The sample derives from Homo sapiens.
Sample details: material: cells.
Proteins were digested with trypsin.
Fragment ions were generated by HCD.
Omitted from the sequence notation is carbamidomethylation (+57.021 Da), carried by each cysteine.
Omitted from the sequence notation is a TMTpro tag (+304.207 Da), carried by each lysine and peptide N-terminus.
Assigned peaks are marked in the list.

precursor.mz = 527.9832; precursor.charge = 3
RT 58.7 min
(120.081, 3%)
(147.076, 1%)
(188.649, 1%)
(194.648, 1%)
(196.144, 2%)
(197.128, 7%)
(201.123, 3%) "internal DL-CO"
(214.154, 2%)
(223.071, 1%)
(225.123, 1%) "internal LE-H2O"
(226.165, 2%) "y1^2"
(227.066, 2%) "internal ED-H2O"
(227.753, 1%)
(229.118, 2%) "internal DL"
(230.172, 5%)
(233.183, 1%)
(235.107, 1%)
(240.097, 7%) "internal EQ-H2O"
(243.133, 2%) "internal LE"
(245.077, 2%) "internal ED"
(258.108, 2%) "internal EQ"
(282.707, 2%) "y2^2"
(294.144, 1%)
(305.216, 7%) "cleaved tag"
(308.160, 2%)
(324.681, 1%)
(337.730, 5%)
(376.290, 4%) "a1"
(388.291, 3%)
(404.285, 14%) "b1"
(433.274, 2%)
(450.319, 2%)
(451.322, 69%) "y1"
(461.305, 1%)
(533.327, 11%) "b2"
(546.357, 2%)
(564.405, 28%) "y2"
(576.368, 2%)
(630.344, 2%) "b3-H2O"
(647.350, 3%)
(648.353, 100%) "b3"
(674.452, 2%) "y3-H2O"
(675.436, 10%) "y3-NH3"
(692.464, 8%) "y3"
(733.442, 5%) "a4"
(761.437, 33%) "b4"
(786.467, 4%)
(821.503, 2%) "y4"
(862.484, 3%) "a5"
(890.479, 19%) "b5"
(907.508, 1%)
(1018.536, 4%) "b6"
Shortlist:
  VEDLEQLK 0.99
Modifications: only the fixed ones | Formula: C58[13C]14H122N12[15N]4O22 | Monoisotopic mass: 1580.9271 Da | Error: +0.4 ppm | Explained intensity: 85% | Backbone bonds with an ion: 7 of 7 | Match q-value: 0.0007 | Source protein: Pericentrin (PCNT, O95613) | Protein positions: 498-505 | Precursor neutral mass: 1580.928 Da